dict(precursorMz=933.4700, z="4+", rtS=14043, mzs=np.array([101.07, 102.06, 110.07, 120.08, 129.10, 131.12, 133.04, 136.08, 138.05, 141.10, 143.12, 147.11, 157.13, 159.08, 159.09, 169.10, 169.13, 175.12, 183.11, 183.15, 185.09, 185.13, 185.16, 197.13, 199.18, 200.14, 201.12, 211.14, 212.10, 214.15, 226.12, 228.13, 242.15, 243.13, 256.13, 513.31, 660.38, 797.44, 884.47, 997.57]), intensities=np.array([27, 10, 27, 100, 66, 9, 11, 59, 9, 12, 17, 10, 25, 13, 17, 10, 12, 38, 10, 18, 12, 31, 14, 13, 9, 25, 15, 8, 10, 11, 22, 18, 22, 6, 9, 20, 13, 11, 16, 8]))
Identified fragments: y1+ +R = 175.12 | y4+ +PQI = 513.31 | y5+ +F = 660.38 | y6+ +H = 797.44 | y7+ +S = 884.47 | y8+ +L = 997.57 | b2+ +IA = 185.13 | a2+ = 157.13 | Q immonium = 101.07 | E immonium = 102.06 | H immonium = 110.07 | F immonium = 120.08 | C(cam) immonium = 133.04 | W immonium = 159.09
Assignment: IALQLDDGSRLQDSFC(+57.02)SGQTLWELLSHFPQIR, tentative, 60%
Neutral mass: 3729.851 Da

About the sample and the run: Sample source (organism): Homo sapiens. Conditions of this sample: strain: HUVEC (primary human umbilical vein endothelial cells); material: endothelial cells; extract: cytoplasmic protein fraction; treatment: untreated control; method: Q Exactive, data-dependent acquisition, label-free. The enzyme used for digestion was trypsin. Precursors were fragmented using HCD.